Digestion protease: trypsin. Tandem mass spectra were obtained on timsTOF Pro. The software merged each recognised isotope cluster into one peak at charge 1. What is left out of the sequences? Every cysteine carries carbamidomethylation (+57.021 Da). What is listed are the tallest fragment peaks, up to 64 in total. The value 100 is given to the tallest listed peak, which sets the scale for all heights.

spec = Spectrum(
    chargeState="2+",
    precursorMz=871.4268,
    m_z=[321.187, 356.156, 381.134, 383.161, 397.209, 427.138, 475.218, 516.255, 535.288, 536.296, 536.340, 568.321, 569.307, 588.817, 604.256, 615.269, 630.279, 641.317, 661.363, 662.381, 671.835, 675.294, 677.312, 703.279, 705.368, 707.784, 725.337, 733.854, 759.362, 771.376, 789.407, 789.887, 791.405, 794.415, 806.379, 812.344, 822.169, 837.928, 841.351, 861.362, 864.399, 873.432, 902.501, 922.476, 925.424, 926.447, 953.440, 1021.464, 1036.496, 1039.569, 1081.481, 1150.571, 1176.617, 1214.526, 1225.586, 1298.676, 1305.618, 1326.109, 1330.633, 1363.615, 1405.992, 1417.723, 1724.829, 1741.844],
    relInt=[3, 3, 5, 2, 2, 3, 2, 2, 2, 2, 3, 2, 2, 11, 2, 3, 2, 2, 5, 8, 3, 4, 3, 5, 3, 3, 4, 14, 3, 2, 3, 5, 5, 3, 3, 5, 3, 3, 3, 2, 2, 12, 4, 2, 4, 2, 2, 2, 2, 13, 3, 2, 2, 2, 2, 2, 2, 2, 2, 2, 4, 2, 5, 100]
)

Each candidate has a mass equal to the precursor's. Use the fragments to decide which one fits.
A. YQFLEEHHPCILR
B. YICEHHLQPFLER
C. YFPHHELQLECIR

It is B, YICEHHLQPFLER. How many b and y ions does each candidate match? 1 for A, 9 for B and 1 for C.

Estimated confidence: 99%
Ions assigned:
ion	m/z
y(9)++	588.817
y(5)	661.363
b(5)	703.279
y(6)	789.407
y(12)++	789.887
y(7)	902.501
a(7)	925.424
b(7)	953.440
y(8)	1039.569
b(8)	1081.481
y(9)	1176.617
p	1741.844